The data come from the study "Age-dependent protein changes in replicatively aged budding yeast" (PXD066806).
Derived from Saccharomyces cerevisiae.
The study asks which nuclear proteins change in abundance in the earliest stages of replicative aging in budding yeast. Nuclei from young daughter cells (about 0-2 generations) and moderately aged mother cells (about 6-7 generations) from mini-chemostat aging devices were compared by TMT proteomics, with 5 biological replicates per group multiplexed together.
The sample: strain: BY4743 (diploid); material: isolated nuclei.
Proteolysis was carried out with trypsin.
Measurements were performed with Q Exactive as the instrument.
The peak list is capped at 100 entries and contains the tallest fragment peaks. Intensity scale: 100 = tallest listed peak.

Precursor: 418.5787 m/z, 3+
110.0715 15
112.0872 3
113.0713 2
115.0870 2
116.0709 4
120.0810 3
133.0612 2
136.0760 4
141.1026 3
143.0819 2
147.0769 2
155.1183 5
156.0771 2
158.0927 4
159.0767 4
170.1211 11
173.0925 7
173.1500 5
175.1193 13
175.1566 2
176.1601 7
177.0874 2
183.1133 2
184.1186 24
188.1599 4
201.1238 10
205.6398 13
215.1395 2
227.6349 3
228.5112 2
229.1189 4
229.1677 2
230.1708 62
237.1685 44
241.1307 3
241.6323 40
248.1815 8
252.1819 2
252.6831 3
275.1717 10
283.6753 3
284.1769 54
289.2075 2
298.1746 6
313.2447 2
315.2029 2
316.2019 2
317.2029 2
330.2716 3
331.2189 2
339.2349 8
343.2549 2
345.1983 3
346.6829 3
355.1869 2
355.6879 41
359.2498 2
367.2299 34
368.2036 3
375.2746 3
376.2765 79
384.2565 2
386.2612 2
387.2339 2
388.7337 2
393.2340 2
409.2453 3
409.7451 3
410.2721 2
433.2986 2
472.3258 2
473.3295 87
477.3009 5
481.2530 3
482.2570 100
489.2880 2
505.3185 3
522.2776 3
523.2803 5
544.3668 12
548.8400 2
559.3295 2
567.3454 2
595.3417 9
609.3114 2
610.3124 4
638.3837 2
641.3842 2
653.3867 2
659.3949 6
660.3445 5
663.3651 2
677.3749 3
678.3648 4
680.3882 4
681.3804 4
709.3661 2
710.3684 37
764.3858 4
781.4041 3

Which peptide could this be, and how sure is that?
[TMT6plex]-HDIDAPK[TMT6plex] (99%)

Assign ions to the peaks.
110.07 = H immonium | 184.12 = b1++ | 201.12 = internal DI-CO | 229.12 = internal DI | 230.17 = intact tag | 237.17 = y2++ | 241.63 = b2++ | 298.17 = b3++ | 339.23 = a1 | 346.68 = b4-H2O++ | 355.69 = b4++ | 359.25 = y1-NH3 | 367.23 = b1 | 376.28 = y1 | 473.33 = y2 | 482.26 = b2 | 544.37 = y3 | 567.35 = a3 | 595.34 = b3 | 641.38 = y4-H2O | 659.39 = y4 | 710.37 = b4 | 781.40 = b5